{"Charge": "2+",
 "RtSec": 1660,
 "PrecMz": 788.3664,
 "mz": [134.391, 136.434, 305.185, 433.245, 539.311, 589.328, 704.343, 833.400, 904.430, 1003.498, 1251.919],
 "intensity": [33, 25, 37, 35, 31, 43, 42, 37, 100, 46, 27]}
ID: ESNNQVAEN[+0.9840]GVQTGK, very likely
PTMs: deamidation on N9
Chemical formula: C62H102N20O28
Bonds covered: 6 of 14
Precursor neutral mass: 1574.718 Da
Order not fixed by the main ion series: E1-Q5, E8-N9, G10-V11, T13-K15
Fragment matches: 904.430 = y9; 1003.498 = y10; 589.328 = y6; 833.400 = y8; 305.185 = y3; 433.245 = y4

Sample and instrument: The enzyme used for digestion was trypsin. Instrument: Q Exactive; fragmentation: HCD.